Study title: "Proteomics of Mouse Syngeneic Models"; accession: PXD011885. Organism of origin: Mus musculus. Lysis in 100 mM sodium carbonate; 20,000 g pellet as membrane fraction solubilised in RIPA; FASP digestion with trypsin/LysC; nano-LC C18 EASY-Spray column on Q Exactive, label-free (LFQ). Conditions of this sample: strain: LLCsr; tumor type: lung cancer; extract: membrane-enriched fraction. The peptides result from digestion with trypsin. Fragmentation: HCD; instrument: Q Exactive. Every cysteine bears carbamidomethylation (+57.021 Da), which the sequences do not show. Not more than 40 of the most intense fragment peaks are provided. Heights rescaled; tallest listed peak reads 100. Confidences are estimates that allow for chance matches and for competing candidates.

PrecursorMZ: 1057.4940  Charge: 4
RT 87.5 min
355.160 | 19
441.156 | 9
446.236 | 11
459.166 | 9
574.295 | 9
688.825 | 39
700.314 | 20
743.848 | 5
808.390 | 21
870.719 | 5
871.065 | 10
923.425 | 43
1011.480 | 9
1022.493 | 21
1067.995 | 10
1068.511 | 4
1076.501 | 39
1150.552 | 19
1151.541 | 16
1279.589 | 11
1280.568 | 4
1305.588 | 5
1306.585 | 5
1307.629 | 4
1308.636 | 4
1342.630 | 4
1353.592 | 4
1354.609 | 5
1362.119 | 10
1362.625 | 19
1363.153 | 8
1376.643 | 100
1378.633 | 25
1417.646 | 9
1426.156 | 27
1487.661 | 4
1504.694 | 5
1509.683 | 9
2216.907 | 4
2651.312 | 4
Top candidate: GPIQTLGHTDESASDKGPTQMPCNSLQPEQVDSFQSSPR
Confidence: 90%
Next best: none
Mods: only the fixed ones; Theoretical neutral mass: 4225.9281 Da; Explained intensity: 82%; Backbone bonds with an ion: 13 of 38; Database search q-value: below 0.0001; Species: Mus musculus; Stretches of unproven order: G1-A13, S14-D15, K16-M21, P22-S25, S33-F34, S36-R39
Assigned peaks:
355.160 | 19 int(QPE)
441.156 | 9 ?
446.236 | 11 y4
459.166 | 9 int(PCNS)
574.295 | 9 y5
688.825 | 39 y12++
700.314 | 20 int(PCNSLQ)
743.848 | 5 y13-H2O++
808.390 | 21 y7
870.719 | 5 b25+++
871.065 | 10 ?
923.425 | 43 y8
1011.480 | 9 ?
1022.493 | 21 y9
1067.995 | 10 b21-NH3++
1068.511 | 4 ?
1076.501 | 39 b21++
1150.552 | 19 y10
1151.541 | 16 ?
1279.589 | 11 y11
1280.568 | 4 ?
1305.588 | 5 b25++
1306.585 | 5 ?
1307.629 | 4 b13
1308.636 | 4 b13 isotope
1342.630 | 4 ?
1353.592 | 4 b26-NH3++
1354.609 | 5 ?
1362.119 | 10 b26++
1362.625 | 19 b26++ isotope
1363.153 | 8 ?
1376.643 | 100 y12
1378.633 | 25 ?
1417.646 | 9 b27-NH3++
1426.156 | 27 b27++
1487.661 | 4 y13-NH3
1504.694 | 5 y13
1509.683 | 9 b15
2216.907 | 4 ?
2651.312 | 4 ?